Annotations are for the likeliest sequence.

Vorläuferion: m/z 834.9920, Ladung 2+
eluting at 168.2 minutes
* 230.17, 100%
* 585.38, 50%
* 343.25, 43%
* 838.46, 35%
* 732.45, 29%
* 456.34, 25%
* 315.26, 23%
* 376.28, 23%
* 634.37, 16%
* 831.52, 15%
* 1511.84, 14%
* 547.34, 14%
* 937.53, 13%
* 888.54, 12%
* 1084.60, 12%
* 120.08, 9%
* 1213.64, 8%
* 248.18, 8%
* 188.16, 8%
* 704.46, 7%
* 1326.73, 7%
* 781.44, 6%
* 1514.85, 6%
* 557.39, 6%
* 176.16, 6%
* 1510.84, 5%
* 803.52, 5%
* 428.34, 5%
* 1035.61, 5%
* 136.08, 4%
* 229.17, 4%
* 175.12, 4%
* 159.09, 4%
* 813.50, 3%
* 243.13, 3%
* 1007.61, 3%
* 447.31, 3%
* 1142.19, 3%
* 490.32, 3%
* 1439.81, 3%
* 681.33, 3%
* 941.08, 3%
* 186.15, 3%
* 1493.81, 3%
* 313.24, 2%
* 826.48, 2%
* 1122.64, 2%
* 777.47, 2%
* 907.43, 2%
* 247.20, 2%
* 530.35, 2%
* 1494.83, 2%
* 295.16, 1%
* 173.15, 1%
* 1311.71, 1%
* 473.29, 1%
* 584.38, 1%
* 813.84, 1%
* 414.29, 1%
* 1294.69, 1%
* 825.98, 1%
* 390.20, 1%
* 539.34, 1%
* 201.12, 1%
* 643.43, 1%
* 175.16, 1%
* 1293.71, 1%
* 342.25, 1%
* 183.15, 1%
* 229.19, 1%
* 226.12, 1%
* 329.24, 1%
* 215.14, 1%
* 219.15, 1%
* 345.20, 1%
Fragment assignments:
m/z 120.08: F immonium
m/z 215.14: int(LE-CO)
m/z 230.17: cleaved tag
m/z 243.13: int(LE)
m/z 315.26: a1
m/z 343.25: b1
m/z 376.28: y1
m/z 390.20: int(LEF)
m/z 428.34: a2
m/z 456.34: b2
m/z 473.29: y2-NH3
m/z 490.32: y2
m/z 547.34: y3
m/z 557.39: a3
m/z 585.38: b3
m/z 634.37: y4
m/z 704.46: a4
m/z 732.45: b4
m/z 781.44: y5
m/z 803.52: a5
m/z 813.50: b5-H2O
m/z 825.98: p-H2O++
m/z 826.48: p-NH3++
m/z 831.52: b5
m/z 838.46: y6
m/z 888.54: b6
m/z 937.53: y7
m/z 1007.61: a7
m/z 1035.61: b7
m/z 1084.60: y8
m/z 1122.64: b8
m/z 1213.64: y9
m/z 1293.71: b10
m/z 1326.73: y10
First choice: [TMT6plex]-LLEFVGFSGNK[TMT6plex]
Est. probability: 0.99
Modified residues: a TMT 6/10/11-plex tag on the N-terminus and a TMT 6/10/11-plex tag on K11
Theoretical neutral mass: 1667.9652 Da
Precursor mass error: +2.5 ppm
Matched intensity: 81%
Species: Homo sapiens

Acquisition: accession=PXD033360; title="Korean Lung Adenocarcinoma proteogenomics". Derived from Homo sapiens. Conditions of this sample: material: lung tissue; clinical group: never-smoker lung adenocarcinoma without EGFR or ALK alteration; extract: tryptic peptides, high-pH reversed-phase fraction, global proteome; fraction: 3. The protein sample was treated with trypsin for digestion. The fragmentation method was HCD, and the measurements were made on Q Exactive.